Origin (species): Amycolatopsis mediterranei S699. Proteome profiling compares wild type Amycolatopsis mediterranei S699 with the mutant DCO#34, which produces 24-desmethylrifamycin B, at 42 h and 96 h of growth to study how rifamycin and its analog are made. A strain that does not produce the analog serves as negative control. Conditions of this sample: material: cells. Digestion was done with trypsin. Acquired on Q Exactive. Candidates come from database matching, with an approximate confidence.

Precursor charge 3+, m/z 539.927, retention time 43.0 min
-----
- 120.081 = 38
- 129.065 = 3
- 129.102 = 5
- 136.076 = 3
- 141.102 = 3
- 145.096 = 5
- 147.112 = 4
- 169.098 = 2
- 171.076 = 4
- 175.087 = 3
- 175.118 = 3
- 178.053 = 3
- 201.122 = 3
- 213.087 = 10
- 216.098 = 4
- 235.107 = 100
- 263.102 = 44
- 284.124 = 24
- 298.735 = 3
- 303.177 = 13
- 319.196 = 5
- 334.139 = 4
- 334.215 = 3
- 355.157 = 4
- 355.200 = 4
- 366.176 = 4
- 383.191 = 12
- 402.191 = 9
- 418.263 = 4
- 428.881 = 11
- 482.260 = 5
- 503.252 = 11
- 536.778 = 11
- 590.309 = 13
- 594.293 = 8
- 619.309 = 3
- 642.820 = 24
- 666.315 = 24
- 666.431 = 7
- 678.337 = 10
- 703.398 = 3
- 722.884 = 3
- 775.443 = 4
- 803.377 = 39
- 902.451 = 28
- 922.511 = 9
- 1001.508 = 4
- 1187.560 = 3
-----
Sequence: DFAPDAVVHYAEQR
Match confidence: confident, 99%
Mods: none
Elemental formula: C72H104N20O23
Theoretical neutral mass: 1616.7583 Da
Matched intensity: 81%
Protein's organism: Amycolatopsis mediterranei
Precursor neutral mass: 1616.759 Da
Order not fixed by the main ion series: D1-F2, A11-E12
Peak identities:
-----
- 120.081 = 38 [imm. F]
- 129.065 = 3 [?]
- 129.102 = 5 [?]
- 136.076 = 3 [imm. Y]
- 141.102 = 3 [AP-CO internal]
- 145.096 = 5 [?]
- 147.112 = 4 [?]
- 169.098 = 2 [AP internal]
- 171.076 = 4 [?]
- 175.087 = 3 [?]
- 175.118 = 3 [y1]
- 178.053 = 3 [?]
- 201.122 = 3 [?]
- 213.087 = 10 [PD internal]
- 216.098 = 4 [?]
- 235.107 = 100 [a2]
- 263.102 = 44 [b2]
- 284.124 = 24 [APD internal]
- 298.735 = 3 [?]
- 303.177 = 13 [y2]
- 319.196 = 5 [?]
- 334.139 = 4 [b3]
- 334.215 = 3 [?]
- 355.157 = 4 [?]
- 355.200 = 4 [?]
- 366.176 = 4 [?]
- 383.191 = 12 [PDAV internal]
- 402.191 = 9 [y6 2+]
- 418.263 = 4 [?]
- 428.881 = 11 [y11 3+]
- 482.260 = 5 [PDAVV internal]
- 503.252 = 11 [y4]
- 536.778 = 11 [y9 2+]
- 590.309 = 13 [?]
- 594.293 = 8 [y10 2+]
- 619.309 = 3 [?]
- 642.820 = 24 [y11 2+]
- 666.315 = 24 [y5]
- 666.431 = 7 [?]
- 678.337 = 10 [y12 2+]
- 703.398 = 3 [?]
- 722.884 = 3 [?]
- 775.443 = 4 [?]
- 803.377 = 39 [y6]
- 902.451 = 28 [y7]
- 922.511 = 9 [?]
- 1001.508 = 4 [y8]
- 1187.560 = 3 [?]
-----
Probable second peptide in the scan: TNVEHIFAIGDVTAK (3+), giving y1 147.11, b2 216.10, y3 319.20, y4 418.26, y6 590.31, y7 703.40